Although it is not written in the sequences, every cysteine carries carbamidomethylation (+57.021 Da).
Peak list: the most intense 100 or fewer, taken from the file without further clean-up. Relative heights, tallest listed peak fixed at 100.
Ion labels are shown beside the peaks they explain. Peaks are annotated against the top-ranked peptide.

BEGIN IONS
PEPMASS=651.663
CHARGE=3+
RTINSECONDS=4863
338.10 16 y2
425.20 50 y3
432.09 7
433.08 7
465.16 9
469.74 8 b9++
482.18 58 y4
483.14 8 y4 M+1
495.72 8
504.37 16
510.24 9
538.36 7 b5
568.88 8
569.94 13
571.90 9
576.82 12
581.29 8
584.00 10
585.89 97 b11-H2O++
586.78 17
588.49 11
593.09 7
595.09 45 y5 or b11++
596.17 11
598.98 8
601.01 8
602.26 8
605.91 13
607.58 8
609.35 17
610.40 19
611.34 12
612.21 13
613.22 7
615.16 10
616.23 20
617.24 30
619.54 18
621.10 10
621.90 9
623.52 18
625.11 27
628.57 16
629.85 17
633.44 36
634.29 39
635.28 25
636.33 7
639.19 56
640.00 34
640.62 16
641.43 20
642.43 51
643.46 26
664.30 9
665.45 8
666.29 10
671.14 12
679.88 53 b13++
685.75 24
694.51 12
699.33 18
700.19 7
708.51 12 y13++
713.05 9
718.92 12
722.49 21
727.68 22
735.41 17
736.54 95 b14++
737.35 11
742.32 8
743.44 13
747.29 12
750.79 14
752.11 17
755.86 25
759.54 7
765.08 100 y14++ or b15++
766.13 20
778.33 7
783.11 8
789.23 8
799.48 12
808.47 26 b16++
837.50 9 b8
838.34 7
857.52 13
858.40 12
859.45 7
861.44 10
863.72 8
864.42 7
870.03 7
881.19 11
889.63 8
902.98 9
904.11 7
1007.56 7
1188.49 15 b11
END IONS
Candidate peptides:
1) HTDALDAITSYLGIGSYR (almost certain, 98%)
Molecular formula: C86H133N23O29
Share of listed intensity explained: 33%
Backbone bonds with an ion: 8 of 17
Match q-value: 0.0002
Observed mass: 1951.967 Da

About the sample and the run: Digest: trypsin. Peptides were fragmented with CID. Fragment masses are of low resolution, good to about 0.5 m/z.